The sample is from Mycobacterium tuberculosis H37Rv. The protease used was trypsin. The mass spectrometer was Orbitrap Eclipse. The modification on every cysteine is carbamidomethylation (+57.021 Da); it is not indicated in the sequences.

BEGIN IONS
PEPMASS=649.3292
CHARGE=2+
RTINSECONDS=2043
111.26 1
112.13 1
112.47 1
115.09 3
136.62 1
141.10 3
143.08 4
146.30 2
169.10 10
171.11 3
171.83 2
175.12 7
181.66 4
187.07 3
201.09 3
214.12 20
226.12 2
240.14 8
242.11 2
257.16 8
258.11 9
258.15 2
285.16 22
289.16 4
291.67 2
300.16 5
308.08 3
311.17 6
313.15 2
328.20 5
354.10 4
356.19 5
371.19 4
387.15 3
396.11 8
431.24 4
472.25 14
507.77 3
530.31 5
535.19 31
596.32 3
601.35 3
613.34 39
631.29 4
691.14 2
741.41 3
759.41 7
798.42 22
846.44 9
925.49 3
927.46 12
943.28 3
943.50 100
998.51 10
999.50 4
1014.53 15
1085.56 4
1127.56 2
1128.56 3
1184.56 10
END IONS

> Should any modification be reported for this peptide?
No modifications to list.

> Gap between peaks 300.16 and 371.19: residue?
Spacing 71.03 -> alanine (A), residue mass 71.04.

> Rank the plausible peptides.
IGEAEGQPQVNR, 99%

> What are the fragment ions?
  613.34 y5
  798.42 y7
  927.46 y8
  1184.56 y11
  998.51 y9
  258.11 internal-GEA
  175.12 y1
  300.16 b3
  371.19 b4
  289.16 y2
  171.11 b2
  741.41 y6
  596.32 y5-17
Probably mixed in: AAAAAPSGTAVGAGAR, 2+, precursor 649.85. Ions: b2 143.08, b3 214.12, b4 285.16, b5 356.19, y5 431.24, y6 530.31, y7 601.35, y9 759.41, y10 846.44, y11 943.50, y12 1014.53, y13 1085.56